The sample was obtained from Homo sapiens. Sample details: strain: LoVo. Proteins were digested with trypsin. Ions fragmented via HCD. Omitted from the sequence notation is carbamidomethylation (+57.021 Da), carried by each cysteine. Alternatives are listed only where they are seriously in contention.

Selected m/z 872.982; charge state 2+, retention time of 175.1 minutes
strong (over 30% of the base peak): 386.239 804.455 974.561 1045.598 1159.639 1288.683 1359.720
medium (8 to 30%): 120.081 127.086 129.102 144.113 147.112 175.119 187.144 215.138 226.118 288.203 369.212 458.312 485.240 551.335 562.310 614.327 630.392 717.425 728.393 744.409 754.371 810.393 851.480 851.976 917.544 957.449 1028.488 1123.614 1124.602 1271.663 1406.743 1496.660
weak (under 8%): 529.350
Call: (+43.01)-TLKAENAGLSSTAGLLR (0.99)
Modifications: carbamylation on the N-terminus; Elemental formula: C73H129N23O26; Backbone bonds with an ion: 14 of 16; From protein: Transcription factor JunB (JUNB, P17275); Precursor neutral mass: 1743.949 Da; Residues the ladder does not order: T1-L2, G14-L15
Assigned peaks:
175.119 y1+
288.203 y2+
369.212 b3-NH3+
386.239 b3+
458.312 y4+
529.350 y5+
630.392 y6+
717.425 y7+
744.409 y15++
754.371 b7-NH3+
804.455 y8+
917.544 y9+
974.561 y10+
1045.598 y11+
1159.639 y12+
1271.663 y13-NH3+
1288.683 y13+
1359.720 y14+